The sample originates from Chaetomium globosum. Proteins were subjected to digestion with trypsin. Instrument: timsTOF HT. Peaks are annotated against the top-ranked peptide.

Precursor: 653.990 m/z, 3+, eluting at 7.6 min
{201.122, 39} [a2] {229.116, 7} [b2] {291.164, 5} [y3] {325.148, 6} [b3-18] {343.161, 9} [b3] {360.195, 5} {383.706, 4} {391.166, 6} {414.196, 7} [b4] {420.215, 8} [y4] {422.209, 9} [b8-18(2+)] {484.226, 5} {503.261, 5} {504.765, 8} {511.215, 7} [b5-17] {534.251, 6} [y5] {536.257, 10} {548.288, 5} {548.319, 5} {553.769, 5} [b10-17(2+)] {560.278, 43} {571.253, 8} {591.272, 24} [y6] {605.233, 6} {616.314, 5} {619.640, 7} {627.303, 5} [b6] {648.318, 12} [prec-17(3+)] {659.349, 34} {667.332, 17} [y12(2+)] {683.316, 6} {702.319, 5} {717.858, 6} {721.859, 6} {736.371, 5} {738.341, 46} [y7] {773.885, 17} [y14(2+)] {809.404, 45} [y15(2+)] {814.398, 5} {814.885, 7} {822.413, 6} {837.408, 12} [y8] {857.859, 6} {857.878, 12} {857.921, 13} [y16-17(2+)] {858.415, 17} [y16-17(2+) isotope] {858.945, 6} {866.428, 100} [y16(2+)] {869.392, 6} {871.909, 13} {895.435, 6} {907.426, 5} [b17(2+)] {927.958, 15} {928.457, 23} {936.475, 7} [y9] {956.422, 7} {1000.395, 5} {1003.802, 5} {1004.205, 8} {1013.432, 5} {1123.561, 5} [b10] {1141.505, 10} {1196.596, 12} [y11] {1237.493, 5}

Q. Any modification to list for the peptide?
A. No, none.

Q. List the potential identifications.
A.
1) DLNANVHPYVVFGNEGSK	very strong

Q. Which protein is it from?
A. Endo-chitosanase (CHGG_04236, Q2H1W0), residues 102 to 119.

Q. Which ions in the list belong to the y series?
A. y3, y4, y5, y6, y7, y8, y9, y11, y12, y14, y15 and y16.

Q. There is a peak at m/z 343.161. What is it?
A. The ion at m/z 343.161 is b3, corresponding to the first 3 residues (DLN), charge 1+.

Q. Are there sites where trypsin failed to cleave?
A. No missed sites.